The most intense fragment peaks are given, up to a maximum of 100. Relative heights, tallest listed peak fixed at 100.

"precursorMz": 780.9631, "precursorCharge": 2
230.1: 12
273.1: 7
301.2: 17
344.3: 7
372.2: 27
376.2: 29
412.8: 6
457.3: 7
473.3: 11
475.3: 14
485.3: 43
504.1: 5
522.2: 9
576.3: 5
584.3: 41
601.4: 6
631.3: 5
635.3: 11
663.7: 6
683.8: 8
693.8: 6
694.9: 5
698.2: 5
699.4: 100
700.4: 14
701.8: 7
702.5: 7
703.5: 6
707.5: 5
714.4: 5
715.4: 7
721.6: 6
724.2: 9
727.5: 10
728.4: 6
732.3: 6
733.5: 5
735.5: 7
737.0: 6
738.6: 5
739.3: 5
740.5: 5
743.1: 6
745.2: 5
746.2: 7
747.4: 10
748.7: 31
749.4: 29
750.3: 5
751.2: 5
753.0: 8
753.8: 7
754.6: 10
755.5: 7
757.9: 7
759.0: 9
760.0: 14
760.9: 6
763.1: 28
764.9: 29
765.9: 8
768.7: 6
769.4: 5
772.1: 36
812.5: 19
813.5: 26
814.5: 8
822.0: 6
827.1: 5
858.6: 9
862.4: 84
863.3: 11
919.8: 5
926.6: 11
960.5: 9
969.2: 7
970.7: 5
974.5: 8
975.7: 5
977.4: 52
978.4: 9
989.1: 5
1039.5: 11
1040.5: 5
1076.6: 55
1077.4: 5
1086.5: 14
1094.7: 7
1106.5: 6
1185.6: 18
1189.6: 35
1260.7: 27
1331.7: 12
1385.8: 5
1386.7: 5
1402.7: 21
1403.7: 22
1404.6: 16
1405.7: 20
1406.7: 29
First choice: (+229.16)-AALVDINC(+57.02)VK(+229.16)
Posterior probability: 99%
Modifications: a TMT 6/10/11-plex tag on the N-terminus, carbamidomethylation on C8 and a TMT 6/10/11-plex tag on K10; Error: +0.4 ppm; Explained intensity: 53%; Backbone bonds with an ion: 9 of 9; Source protein: Long-chain-fatty-acid--CoA ligase 4 (Acsl4, Q9QUJ7); Species: Mus musculus; Residues the ladder does not order: none
Peak assignments: 376.2: y1 | 475.3: y2 | 635.3: y3 | 749.4: y4 | 862.4: y5 | 977.4: y6 | 1076.6: y7 | 1189.6: y8 | 1260.7: y9 | 301.2: b1 | 372.2: b2 | 485.3: b3 | 584.3: b4 | 699.4: b5 | 812.5: b6 | 926.6: b7 | 1086.5: b8 | 1185.6: b9 | 732.3: y4-NH3 | 960.5: y6-NH3 | 273.1: a1 | 344.3: a2 | 772.1: precursor-H2O^2+ | 700.4: b5 iso1 | 750.3: y4 iso1 | 863.3: y5 iso1 | 978.4: y6 iso1 | 1077.4: y7 iso1

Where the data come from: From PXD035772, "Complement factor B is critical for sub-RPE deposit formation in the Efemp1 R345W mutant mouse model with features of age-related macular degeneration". The sample was taken from Mus musculus. Cleaved with trypsin. The spectra come from Orbitrap Fusion Lumos, and fragmentation was by CID. MS2 resolution: low (0.5 m/z tolerance).